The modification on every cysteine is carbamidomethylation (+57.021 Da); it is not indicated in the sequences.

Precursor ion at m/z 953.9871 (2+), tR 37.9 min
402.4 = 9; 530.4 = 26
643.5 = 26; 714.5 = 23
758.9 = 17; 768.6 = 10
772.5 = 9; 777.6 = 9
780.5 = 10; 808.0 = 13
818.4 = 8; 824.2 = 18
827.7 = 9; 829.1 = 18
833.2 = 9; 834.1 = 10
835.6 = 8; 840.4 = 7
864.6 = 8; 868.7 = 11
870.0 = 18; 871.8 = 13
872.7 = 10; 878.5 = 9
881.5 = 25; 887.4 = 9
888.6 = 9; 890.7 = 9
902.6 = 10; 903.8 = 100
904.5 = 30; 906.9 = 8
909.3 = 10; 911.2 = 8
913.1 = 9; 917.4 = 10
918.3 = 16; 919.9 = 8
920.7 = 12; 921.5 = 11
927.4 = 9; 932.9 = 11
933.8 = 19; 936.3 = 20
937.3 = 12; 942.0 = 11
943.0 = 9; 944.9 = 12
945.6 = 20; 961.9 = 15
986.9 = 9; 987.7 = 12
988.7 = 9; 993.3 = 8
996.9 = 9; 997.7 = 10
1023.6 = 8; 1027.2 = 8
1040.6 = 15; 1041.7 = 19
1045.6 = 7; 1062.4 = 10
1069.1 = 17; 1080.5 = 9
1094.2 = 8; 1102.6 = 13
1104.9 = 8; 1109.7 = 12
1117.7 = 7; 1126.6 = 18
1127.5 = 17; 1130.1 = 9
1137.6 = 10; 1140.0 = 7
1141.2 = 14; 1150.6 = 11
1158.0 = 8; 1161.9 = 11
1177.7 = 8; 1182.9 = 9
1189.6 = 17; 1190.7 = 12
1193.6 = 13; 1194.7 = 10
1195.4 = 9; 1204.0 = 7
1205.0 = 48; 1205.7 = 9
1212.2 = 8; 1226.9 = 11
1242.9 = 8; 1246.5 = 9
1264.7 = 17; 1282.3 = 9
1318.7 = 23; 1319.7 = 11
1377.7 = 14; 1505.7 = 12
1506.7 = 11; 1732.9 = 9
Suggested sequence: FLSQIESDCLALQQVR (99%)
Intensity explained: 25%
Protein: Hexokinase-2 (HK2, A2PYL6)
Protein positions: 786-801
Order not fixed by the main ion series: F1-L2, Q4-I5, Q14-V15
Annotated peaks: y3 at 402.4; y4 at 530.4; y5 at 643.5; y6 at 714.5; y13 2+ at 780.5; y14 2+ at 824.2; b8-H2O at 902.6; prec-H2O 2+ at 944.9; y8 at 987.7; y8 M+1 at 988.7; b9 at 1080.5; y9 at 1102.6; y10 at 1189.6; y10 M+1 at 1190.7; b10 at 1193.6; b10 M+1 at 1194.7; b11 at 1264.7; y11 at 1318.7; y11 M+1 at 1319.7; b12 at 1377.7; b13 at 1505.7; b13 M+1 at 1506.7; b15 at 1732.9

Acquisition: The sample was obtained from Equus caballus. Digested with trypsin. Instrument = Orbitrap Fusion. Fragments were measured at unit resolution, so match them within 0.5 m/z.